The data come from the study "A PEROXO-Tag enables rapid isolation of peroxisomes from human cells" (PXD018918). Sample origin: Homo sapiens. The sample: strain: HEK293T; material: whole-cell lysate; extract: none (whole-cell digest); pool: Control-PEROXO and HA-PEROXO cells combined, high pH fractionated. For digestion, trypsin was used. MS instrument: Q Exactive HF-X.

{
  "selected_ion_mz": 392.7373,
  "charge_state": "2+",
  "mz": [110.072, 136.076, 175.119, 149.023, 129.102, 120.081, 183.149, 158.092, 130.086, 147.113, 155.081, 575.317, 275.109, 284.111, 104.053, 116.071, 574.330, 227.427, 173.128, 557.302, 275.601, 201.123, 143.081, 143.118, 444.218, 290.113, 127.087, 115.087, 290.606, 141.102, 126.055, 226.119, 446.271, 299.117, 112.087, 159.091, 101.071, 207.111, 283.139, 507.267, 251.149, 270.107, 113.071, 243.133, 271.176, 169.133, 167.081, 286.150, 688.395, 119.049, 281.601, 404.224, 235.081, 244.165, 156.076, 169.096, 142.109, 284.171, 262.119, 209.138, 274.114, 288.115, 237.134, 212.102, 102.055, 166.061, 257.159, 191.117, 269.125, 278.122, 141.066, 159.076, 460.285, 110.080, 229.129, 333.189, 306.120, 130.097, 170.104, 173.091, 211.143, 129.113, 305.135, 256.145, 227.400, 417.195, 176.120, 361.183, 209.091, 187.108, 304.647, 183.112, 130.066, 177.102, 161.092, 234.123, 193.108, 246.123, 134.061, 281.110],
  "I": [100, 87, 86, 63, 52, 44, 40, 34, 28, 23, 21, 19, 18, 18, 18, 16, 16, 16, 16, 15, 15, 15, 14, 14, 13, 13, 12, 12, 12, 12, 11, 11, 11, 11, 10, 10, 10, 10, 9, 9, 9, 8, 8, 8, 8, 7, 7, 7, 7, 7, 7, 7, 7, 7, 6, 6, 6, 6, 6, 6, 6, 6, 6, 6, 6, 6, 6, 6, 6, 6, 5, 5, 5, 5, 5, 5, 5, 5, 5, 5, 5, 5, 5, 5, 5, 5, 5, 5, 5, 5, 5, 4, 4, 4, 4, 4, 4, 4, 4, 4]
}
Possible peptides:
#1 LPNSVVR [70%]
Measured neutral mass: 783.460 Da
Labelled peaks: 112.087 imm(R-NH3), 129.113 imm(R), 158.092 y1-NH3, 175.119 y1, 176.120 y1 isotope, 183.149 a2, 211.143 b2, 257.159 y2-NH3, 460.285 y4, 557.302 y5-NH3, 574.330 y5